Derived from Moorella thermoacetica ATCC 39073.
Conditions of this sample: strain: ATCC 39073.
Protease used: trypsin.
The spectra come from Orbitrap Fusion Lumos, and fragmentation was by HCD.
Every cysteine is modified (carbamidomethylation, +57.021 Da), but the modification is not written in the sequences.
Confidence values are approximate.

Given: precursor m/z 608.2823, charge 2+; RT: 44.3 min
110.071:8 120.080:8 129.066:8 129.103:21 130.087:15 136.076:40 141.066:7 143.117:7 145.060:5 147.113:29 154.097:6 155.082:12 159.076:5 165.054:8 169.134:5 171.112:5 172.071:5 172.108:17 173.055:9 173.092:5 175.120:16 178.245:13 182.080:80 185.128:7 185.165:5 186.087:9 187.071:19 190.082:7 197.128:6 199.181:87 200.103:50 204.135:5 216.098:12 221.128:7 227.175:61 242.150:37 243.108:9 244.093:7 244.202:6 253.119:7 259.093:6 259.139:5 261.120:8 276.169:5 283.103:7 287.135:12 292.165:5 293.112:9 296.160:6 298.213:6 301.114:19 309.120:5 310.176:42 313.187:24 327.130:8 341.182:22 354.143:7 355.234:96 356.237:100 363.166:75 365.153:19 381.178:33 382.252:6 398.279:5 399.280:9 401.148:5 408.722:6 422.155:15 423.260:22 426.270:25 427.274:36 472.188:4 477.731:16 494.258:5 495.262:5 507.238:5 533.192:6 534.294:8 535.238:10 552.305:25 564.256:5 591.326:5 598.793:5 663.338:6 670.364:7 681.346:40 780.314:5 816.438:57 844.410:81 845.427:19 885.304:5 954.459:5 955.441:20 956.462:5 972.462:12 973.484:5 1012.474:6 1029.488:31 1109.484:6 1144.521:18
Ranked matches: {"AN(deam)GQYEELYK": "99%"}
Elemental formula: C54H78N12O20
Error: +3.7 ppm
Bonds covered: 9 of 9
Measured neutral mass: 1214.550 Da
Order taken from the database: none
Peak assignments: 129.103 is y1-H2O, 130.087 is y1-NH3, 136.076 is immonium Y, 147.113 is y1, 159.076 is a2, 187.071 is b2, 216.098 is a3, 244.093 is b3, 292.165 is y2-H2O, 301.114 is int N(deam)GQ, 310.176 is y2, 354.143 is b4-H2O, 422.155 is int YEE, 423.260 is y3, 477.731 is y7-H2O^2, 534.294 is y4-H2O, 535.238 is int YEEL, 552.305 is y4, 663.338 is y5-H2O, 681.346 is y5, 844.410 is y6, 954.459 is y7-H2O, 955.441 is y7-NH3, 972.462 is y7, 1029.488 is y8, 1144.521 is y9